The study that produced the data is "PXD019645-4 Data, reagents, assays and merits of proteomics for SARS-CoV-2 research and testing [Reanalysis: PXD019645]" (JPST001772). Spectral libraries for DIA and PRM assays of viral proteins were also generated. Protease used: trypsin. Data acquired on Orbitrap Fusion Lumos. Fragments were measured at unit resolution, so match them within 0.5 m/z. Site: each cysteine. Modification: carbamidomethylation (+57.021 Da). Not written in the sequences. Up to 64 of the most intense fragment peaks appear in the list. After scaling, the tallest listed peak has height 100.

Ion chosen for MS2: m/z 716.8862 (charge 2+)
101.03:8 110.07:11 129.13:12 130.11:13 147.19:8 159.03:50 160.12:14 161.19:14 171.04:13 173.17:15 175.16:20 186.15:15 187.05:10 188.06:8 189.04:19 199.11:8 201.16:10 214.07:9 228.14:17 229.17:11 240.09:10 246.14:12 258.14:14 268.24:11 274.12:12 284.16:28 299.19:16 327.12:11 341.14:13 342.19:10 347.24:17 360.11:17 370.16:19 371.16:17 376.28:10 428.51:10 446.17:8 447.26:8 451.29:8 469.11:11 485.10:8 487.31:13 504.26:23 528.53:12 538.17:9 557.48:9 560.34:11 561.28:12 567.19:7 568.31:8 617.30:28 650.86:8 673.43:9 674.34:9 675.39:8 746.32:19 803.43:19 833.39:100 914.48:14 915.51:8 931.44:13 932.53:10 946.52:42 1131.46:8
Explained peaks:
y1 +R	175.16
y4 +TVE	504.26
y5 +L	617.30
y6 +E	746.32
y7 +S	833.39
y8 +L	946.52
y10 +GQ	1131.46
b2 +TS	189.04
b5 +LGQ	487.31
b2-H2O	171.04
b3-H2O	284.16
b4-H2O	341.14
b5-H2O	469.11
a3	274.12
Suggested sequence: TSLGQLSELTVER (confidence 0.99)
Error: +0.6 ppm
Cleavages seen: 8 of 12
Neutral mass: 1431.758 Da
Order taken from the database: T1-S2, G4-Q5, T10-E12